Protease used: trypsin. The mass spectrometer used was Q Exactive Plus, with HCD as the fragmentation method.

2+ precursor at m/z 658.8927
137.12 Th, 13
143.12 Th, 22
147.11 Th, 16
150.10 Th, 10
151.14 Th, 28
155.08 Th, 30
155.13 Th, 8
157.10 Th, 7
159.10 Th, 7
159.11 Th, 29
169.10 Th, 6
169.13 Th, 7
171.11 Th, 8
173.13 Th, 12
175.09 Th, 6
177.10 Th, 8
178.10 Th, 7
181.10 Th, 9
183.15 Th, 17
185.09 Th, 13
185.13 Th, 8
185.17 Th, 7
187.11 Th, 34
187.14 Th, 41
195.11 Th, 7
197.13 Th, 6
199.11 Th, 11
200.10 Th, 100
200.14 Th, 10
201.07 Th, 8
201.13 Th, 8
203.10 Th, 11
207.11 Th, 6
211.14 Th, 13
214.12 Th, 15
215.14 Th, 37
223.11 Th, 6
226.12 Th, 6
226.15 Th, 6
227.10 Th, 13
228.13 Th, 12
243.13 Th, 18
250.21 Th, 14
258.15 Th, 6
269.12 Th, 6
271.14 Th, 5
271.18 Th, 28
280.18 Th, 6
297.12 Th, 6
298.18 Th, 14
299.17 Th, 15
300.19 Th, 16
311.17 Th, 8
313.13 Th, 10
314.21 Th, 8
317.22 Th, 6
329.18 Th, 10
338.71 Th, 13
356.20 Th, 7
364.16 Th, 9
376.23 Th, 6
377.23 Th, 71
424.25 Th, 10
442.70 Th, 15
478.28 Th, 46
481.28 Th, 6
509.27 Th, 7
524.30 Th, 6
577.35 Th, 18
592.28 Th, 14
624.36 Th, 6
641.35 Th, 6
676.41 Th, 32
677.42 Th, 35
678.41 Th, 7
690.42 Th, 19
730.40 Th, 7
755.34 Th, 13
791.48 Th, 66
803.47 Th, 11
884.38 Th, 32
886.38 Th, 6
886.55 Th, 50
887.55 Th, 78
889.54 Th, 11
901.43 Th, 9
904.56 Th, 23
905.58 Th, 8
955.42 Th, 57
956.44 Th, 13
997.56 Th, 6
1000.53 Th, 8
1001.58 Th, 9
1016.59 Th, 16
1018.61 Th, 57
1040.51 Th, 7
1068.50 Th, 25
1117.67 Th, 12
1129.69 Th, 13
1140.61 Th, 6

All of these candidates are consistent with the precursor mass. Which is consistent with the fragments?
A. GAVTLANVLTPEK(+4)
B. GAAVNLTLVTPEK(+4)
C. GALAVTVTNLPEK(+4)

Option B, GAAVNLTLVTPEK(+4).

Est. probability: 99%
Assignments: 151.14 (y1) | 280.18 (y2) | 377.23 (y3) | 478.28 (y4) | 577.35 (y5) | 791.48 (y7) | 904.56 (y8) | 1018.61 (y9) | 1117.67 (y10) | 200.10 (b3) | 299.17 (b4) | 886.55 (y8-H2O) | 887.55 (y8-NH3) | 1001.58 (y9-NH3) | 509.27 (b6-NH3) | 271.18 (a4) | 298.18 (int VTP) | 311.17 (int NLT-H2O) | 314.21 (int TLV) | 329.18 (int NLT) | 356.20 (int AAVN)